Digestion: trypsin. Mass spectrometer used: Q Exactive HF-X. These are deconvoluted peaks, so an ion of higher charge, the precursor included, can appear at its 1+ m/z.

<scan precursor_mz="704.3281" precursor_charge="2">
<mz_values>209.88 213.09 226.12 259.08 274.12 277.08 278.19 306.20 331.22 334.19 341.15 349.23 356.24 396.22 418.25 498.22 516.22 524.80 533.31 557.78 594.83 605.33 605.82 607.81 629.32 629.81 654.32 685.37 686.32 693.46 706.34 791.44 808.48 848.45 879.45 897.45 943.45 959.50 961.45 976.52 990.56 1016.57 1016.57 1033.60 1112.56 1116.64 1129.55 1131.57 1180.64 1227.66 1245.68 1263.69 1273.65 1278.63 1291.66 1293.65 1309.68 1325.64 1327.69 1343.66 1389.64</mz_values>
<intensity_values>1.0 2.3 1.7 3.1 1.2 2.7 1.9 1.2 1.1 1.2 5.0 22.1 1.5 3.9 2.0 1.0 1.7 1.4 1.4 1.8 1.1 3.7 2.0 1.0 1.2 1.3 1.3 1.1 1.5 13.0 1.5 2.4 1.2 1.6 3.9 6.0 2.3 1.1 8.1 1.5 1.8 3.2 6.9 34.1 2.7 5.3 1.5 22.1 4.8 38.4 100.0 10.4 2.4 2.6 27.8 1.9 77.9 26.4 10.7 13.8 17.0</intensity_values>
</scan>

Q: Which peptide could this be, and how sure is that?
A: {"EM[Oxidation]PQDLR[Label:13C(6)]S[Phospho]PAR[Label:13C(6)]": 0.99}

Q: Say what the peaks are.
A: y(3) at 349.23, y(6) at 791.44, y(6)++ at 396.22, y(9) at 1131.57, y(10) at 1278.63, b(2) at 277.08, y(3)-H2O at 331.22, y(4)-H3PO4 at 418.25, y(4)-H2O at 498.22, y(6)-H3PO4 at 693.46, y(7)-H3PO4 at 808.48, y(9)-H3PO4 at 1033.60, y(9)-NH3++ at 557.78, y(10)-H3PO4 at 1180.64, b(2)-CH4SO at 213.09, b(2)-H2O at 259.08, b(8)-H3PO4 at 961.45, b(10)-H3PO4 at 1129.55, int(PQD) at 341.15

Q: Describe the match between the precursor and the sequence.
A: The theoretical value, m/z 704.3281, yields a relative error of 0.0 ppm.

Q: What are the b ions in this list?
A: b2.